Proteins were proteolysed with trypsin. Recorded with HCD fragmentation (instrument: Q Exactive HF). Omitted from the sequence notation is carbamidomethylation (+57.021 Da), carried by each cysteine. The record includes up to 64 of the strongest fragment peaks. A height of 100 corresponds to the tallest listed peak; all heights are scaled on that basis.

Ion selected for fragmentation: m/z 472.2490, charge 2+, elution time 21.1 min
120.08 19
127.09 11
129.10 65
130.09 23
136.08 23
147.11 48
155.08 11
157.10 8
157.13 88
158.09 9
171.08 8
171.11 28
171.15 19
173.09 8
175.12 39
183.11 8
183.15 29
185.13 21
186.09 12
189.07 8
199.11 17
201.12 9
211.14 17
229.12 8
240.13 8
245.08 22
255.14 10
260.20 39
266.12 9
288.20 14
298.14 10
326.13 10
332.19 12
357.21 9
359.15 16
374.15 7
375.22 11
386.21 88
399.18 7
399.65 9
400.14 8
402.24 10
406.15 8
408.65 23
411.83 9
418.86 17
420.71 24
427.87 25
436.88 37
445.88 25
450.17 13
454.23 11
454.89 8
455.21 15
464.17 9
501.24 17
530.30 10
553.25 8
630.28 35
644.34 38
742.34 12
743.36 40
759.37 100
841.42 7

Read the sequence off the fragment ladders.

In neutral form, the 2+ precursor at m/z 472.2490 has a mass of 942.483 Da.

We read the y series from the C-terminus, starting from water plus a proton (19.018):
y1 175.12: +156.10 = R
y2 288.20: +113.08 = L/I
y3 402.24: +114.04 = N
y4 530.30: +128.06 = Q
y5 644.34: +114.04 = N
y6 759.37: +115.03 = D
From the last y ion to the intact peptide (MH+): 184.12 = a mass that would fit A + L/I

Together the steps give [gap 184.12]DNQNLR, with each open stretch written as its mass. I and L are not distinguished.

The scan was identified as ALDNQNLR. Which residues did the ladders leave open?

184.12 Da is AL, whose residues add up to 184.121.
The whole peptide comes to 942.488 Da, against 942.483 measured.

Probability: 99%
Assigned peaks: y6 759.37 | a2 157.13 | y1 175.12 | y5 644.34 | b2 185.13 | y2 288.20 | y6-NH3 742.34 | y3 402.24 | y4 530.30 | y1-NH3 158.09